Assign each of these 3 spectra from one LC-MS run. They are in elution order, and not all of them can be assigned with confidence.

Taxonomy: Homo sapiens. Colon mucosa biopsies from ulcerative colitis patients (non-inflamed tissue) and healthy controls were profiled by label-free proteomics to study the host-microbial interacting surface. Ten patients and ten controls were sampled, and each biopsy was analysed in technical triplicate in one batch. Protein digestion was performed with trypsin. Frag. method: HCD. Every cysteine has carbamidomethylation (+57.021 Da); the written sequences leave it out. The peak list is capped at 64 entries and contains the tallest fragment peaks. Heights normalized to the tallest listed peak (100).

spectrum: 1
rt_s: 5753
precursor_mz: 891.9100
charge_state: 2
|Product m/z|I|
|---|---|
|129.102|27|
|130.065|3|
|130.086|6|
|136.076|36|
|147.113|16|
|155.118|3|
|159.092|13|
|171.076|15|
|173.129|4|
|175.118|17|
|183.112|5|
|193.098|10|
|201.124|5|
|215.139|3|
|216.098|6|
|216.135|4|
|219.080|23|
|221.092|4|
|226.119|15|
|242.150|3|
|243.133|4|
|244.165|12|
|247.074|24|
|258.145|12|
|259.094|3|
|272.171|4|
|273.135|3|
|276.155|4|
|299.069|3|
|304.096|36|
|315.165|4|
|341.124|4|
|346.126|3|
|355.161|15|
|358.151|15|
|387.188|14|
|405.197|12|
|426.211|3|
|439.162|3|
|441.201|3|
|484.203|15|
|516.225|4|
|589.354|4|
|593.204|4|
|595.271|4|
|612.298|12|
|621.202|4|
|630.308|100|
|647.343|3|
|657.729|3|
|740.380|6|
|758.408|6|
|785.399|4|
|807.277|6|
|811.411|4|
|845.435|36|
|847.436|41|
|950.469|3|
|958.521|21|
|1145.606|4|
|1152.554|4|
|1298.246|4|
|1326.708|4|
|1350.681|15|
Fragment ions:
- 129.102: y1-H2O
- 130.086: y1-NH3
- 136.076: immonium Y
- 147.113: y1
- 159.092: immonium W
- 173.129: int IS-CO
- 183.112: int IS-H2O
- 193.098: int GY-CO
- 201.124: int IS
- 216.135: int SK
- 219.080: a2
- 221.092: int GY
- 226.119: int PQ
- 247.074: b2
- 258.145: y2-H2O
- 259.094: int EE
- 276.155: y2
- 304.096: b3
- 355.161: int PQE
- 358.151: int GNW
- 387.188: y3-H2O
- 405.197: y3
- 484.203: int PQEE
- 516.225: y4-NH3
- 612.298: y5-H2O
- 621.202: b6-NH3
- 630.308: y5
- 758.408: y6
- 807.277: b7-NH3
- 845.435: y7
- 958.521: y8
Top hit: DMGYGNWISKPQEEK as its M+1 isotope, probable

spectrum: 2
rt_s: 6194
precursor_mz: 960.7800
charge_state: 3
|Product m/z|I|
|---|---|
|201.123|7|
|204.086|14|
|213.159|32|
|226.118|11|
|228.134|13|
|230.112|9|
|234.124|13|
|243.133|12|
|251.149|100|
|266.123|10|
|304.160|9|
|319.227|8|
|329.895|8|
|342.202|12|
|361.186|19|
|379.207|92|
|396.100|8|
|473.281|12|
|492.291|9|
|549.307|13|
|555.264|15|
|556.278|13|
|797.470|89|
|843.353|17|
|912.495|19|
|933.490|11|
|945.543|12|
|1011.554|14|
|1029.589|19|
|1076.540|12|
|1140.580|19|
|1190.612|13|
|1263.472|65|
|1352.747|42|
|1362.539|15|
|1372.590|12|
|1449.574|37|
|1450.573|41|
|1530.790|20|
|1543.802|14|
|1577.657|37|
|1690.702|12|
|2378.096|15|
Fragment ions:
- 228.134: int VQ
- 251.149: b2
- 266.123: int HQ
- 304.160: y2
- 361.186: y3
- 379.207: b3
- 492.291: b4
- 549.307: b5
- 555.264: y5
- 843.353: y7
- 933.490: b9
- 1263.472: y10
- 1362.539: y11
- 1449.574: y12
- 1450.573: y12 isotope
- 1577.657: y13
- 1690.702: y14
Top hit: IHQIGPGMVQQIQSVCMECQGHGER as its M+1 isotope, likely

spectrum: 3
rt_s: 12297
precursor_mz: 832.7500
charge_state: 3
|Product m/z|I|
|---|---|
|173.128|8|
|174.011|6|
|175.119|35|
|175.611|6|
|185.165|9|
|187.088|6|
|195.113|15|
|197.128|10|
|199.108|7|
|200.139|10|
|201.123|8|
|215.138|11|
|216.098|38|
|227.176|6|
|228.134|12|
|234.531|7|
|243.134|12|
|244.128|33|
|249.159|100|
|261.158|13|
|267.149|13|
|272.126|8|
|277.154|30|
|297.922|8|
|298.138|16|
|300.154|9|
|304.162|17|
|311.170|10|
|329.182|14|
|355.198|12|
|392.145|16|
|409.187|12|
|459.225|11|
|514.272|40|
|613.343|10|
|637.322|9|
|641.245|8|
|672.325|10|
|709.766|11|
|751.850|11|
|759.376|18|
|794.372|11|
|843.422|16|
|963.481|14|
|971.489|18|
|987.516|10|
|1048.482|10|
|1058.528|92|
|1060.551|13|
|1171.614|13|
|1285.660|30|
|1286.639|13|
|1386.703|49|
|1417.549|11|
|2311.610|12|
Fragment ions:
- 173.128: int IS-CO
- 175.119: y1
- 197.128: int IT-H2O
- 200.139: int NI-CO
- 201.123: int IS
- 215.138: int IT
- 216.098: int TN
- 228.134: int NI
- 243.134: int LE
- 249.159: a2
- 261.158: int FI
- 277.154: b2
- 311.170: int ITN-H2O
- 329.182: int ITN
- 392.145: int EDF
- 514.272: y4
- 613.343: y5
- 843.422: y7
- 971.489: y8
- 1058.528: y9
- 1171.614: y10
- 1285.660: y11
- 1386.703: y12
Top hit: YLEDFITNITNISQETVHTTR as its M+1 isotope, likely; else YLEDFITN(deam)ITNISQETVHTTR, unlikely